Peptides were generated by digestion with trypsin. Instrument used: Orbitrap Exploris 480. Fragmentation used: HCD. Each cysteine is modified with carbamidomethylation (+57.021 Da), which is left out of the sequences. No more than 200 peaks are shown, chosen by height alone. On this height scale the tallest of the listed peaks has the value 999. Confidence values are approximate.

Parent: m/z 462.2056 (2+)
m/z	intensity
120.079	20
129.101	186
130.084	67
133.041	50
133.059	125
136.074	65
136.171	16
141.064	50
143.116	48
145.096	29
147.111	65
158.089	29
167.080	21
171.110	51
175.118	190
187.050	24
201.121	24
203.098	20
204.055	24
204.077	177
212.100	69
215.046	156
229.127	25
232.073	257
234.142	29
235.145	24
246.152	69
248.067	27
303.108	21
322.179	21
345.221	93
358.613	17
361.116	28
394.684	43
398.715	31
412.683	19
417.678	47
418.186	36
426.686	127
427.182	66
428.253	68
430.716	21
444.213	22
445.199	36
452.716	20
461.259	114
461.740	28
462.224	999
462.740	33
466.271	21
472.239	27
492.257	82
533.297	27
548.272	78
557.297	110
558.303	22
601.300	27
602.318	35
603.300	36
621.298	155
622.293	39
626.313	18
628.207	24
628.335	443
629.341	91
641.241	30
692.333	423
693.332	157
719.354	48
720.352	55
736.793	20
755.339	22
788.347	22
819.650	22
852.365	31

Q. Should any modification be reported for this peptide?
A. Yes - oxidation on M5.

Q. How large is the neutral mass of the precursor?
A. First m/z − 1.00728, then × 2: 922.397 Da.

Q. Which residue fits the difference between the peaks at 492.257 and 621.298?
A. For a gap of 129.041, the match is glutamate (E), with residue mass 129.043.

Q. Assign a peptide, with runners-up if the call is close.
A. ACAEM(ox)GIR (confident, 99%)

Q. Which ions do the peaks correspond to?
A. 175.118 [y1], 345.221 [y3], 492.257 [y4], 621.298 [y5], 692.333 [y6], 852.365 [y7], 426.686 [y7++], 232.073 [b2], 303.108 [b3], 158.089 [y1-NH3], 557.297 [y5-CH4SO], 628.335 [y6-CH4SO], 394.684 [y7-CH4SO++], 417.678 [y7-H2O++], 204.077 [a2], 361.116 [internal CAE], 133.041 [imm C(cam)], 558.303 [y5-CH4SO M+1], 629.341 [y6-CH4SO M+1], 693.332 [y6 M+1]

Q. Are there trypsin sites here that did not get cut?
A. Missed sites: 0.

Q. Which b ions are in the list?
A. b2 and b3.